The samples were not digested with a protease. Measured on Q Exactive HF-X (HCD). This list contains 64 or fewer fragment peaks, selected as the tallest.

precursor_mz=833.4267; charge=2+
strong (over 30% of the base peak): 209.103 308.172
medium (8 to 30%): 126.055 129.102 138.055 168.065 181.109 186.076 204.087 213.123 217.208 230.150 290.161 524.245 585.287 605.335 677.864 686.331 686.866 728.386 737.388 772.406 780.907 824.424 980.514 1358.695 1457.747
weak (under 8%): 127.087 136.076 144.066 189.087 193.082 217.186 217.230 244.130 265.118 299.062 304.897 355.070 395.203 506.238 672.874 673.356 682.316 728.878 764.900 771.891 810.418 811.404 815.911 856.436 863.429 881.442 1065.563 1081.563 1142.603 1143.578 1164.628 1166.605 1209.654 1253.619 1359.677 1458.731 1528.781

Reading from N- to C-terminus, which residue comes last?
Serine [S].

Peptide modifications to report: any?
No, there is none to report.

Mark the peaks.
y2 +SS at 193.082, y5 +KYT at 585.287, y6 +T at 686.331, y8 +AV at 856.436, y11 +GTK at 1142.603, y13 +SE at 1358.695, y14 +V at 1457.747, y15 +A at 1528.781, y15^2+ at 764.900, b2 +HA at 209.103, b3 +V at 308.172, b4 +S at 395.203, b5 +E at 524.245, b7 +GT at 682.316, b8 +K at 810.418, b9 +A at 881.442, b10 +V at 980.514, b11 +T at 1081.563, b12 +K at 1209.654, b12^2+ at 605.335, b13^2+ +Y at 686.866, b14^2+ +T at 737.388, b15^2+ +S at 780.907, b3-H2O at 290.161, b5-H2O at 506.238, b9-H2O at 863.429, b13-H2O^2+ at 677.864, b14-H2O^2+ at 728.386, b14-NH3^2+ at 728.878, b15-H2O^2+ at 771.891, a2 at 181.109, precursor-H2O^2+ at 824.424, int TS at 189.087, int TK at 230.150, int YT at 265.118, imm. Y at 136.076

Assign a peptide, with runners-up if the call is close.
HAVSEGTKAVTKYTSS (99%)

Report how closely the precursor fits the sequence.
m/z (calc) = 833.4258; error = +1.1 ppm.

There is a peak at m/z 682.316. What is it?
The peak at m/z 682.316 is the ion b7, which here means the first 7 residues (HAVSEGT), charge 1+.

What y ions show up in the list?
y2, y5, y6, y8, y11, y13, y14 and y15.

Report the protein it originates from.
Histone H2B (HERILL_LOCUS13999, A0A7R8V2E0), residues 107 to 122; it is shared, with other genes numbering 1.